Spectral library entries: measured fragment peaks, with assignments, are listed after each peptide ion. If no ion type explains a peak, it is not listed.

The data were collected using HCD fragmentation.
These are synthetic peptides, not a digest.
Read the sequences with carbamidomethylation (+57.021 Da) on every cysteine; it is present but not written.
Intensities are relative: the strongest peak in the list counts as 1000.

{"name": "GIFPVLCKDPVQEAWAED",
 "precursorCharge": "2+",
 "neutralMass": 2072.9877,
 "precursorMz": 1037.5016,
 "peak_list": [[120.0810, 134, "Imm-F"], [159.0916, 143, "Imm-W"], [201.0869, 99, "int EA"], [245.0766, 81, "y2-H2O"], [258.1259, 95, "int AW"], [263.0873, 122, "y2"], [318.1813, 170, "b3"], [334.1241, 170, "y3"], [387.1657, 143, "int EAW"], [415.2344, 81, "b4"], [458.2042, 117, "int EAWA"], [514.3030, 143, "b5"], [520.2045, 577, "y4"], [591.2397, 232, "y5"], [627.3865, 299, "b6"], [720.2815, 149, "y6"], [742.3822, 199, "b13²⁺"], [777.9031, 933, "b14²⁺"], [787.4160, 147, "b7"], [861.9387, 61, "b15-H2O²⁺"], [869.9120, 67, "y15-H2O²⁺"], [870.9421, 1000, "b15²⁺"], [878.9148, 880, "y15²⁺"], [897.4499, 80, "b16-H2O²⁺"], [897.9548, 121, "b16-NH3²⁺"], [906.4617, 948, "b16²⁺"], [915.5169, 75, "b8"], [952.4514, 346, "y16²⁺"], [962.4761, 75, "b17-NH3²⁺"], [970.9847, 591, "b17²⁺"], [1028.4948, 149, "prec-H2O²⁺"], [1030.5398, 284, "b9"], [1044.4639, 174, "y9"], [1159.4939, 74, "y10"], [1226.6610, 280, "b11"], [1287.5894, 81, "y11"], [1354.7185, 198, "b12"], [1447.6147, 168, "y12"], [1483.7620, 209, "b13"], [1554.8021, 432, "b14"], [1560.6982, 89, "y13"], [1756.8149, 86, "y15"]]}
Probability: 0.99

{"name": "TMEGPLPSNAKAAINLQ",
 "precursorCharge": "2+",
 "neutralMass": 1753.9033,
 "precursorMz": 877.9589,
 "peak_list": [[147.0764, 253, "y1"], [205.1011, 140, "a2"], [228.1342, 141, "int IN"], [233.0955, 151, "b2"], [260.1603, 262, "y2"], [268.1649, 69, "int GPL"], [357.1764, 80, "y3-NH3"], [362.1367, 86, "b3"], [374.2030, 214, "y3"], [397.2083, 74, "int EGPL"], [419.1596, 100, "b4"], [563.8135, 99, "y11²⁺"], [601.3004, 134, "a6"], [611.2864, 289, "b6-H2O"], [629.2968, 357, "b6"], [668.8826, 126, "y13²⁺"], [688.8811, 78, "y14-NH3²⁺"], [691.3625, 70, "b14²⁺"], [697.3913, 181, "y14²⁺"], [739.8725, 127, "b15-NH3²⁺"], [748.3838, 198, "b15²⁺"], [761.9161, 134, "y15²⁺"], [795.9170, 82, "b16-H2O²⁺"], [796.4151, 94, "b16-NH3²⁺"], [804.9239, 320, "b16²⁺"], [869.4527, 340, "prec-NH3²⁺"], [998.4613, 75, "b10"], [1109.5934, 145, "y11-NH3"], [1126.6217, 1000, "y11"], [1268.6318, 256, "b13"], [1336.7633, 118, "y13"], [1381.7153, 349, "b14"], [1393.7800, 106, "y14"], [1495.7537, 163, "b15"], [1522.8309, 59, "y15"], [1608.8540, 59, "b16"]]}
Probability: 0.99

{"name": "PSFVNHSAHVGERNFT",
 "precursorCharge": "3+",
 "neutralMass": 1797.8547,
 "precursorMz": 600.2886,
 "peak_list": [[120.0800, 145, "Imm-F"], [157.0962, 195, "a2"], [185.0918, 228, "b2"], [207.1126, 741, "int SF-CO"], [235.1073, 343, "int SF"], [314.1482, 109, "b3-H2O"], [364.1472, 168, "y3-NH3"], [433.1922, 304, "int HSAH"], [480.2330, 151, "y8²⁺"], [489.2341, 488, "b9²⁺"], [506.7577, 207, "y9-H2O²⁺"], [538.7672, 325, "b10²⁺"], [538.9312, 215, "y14³⁺"], [539.2662, 376, "y14³⁺ 13C"], [550.2646, 122, "y10-H2O²⁺"], [567.9437, 286, "y15³⁺"], [594.2861, 633, "prec-H2O³⁺"], [627.8088, 254, "y11²⁺"], [684.8230, 459, "y12²⁺"], [709.8419, 167, "b13²⁺"], [723.3428, 439, "y6"], [734.3563, 478, "y13²⁺"], [807.8934, 912, "y14²⁺"], [822.4081, 277, "y7"], [840.3953, 136, "b8"], [842.4006, 128, "y15-H2O²⁺"], [851.4054, 1000, "y15²⁺"]]}
Probability: 0.90

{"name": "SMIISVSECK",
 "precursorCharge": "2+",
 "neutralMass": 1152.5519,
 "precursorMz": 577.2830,
 "peak_list": [[129.1024, 52, "y1-H2O"], [130.0862, 15, "y1-NH3"], [133.0427, 31, "Imm-C(cam)"], [147.1128, 41, "y1"], [187.1079, 19, "int SV"], [191.0848, 563, "a2"], [199.1803, 219, "int II-CO"], [201.1230, 20, "int IS"], [217.0817, 20, "int SE"], [217.1367, 29, "int MI-CO"], [219.0796, 718, "b2"], [227.1754, 85, "int II"], [245.1314, 13, "int MI"], [289.1327, 35, "y2-H2O"], [290.0794, 16, "int EC"], [290.1176, 12, "y2-NH3"], [296.1961, 25, "int IIS-H2O"], [307.1432, 363, "y2"], [314.2075, 21, "int IIS"], [332.1634, 341, "b3"], [377.1137, 43, "int SEC"], [403.1852, 21, "int SVSE"], [417.2538, 13, "a4"], [418.1747, 68, "y3-H2O"], [436.1849, 68, "y3"], [445.2498, 20, "b4"], [505.2096, 20, "y4-H2O"], [514.2689, 12, "b5-H2O"], [523.2176, 365, "y4"], [532.2766, 12, "b5"], [604.2787, 16, "y5-H2O"], [622.2864, 214, "y5"], [691.3078, 37, "y6-H2O"], [709.3181, 1000, "y6"], [804.3899, 42, "y7-H2O"], [822.4025, 820, "y7"], [917.4814, 19, "y8-H2O"], [935.4863, 384, "y8"]]}
Probability: 0.99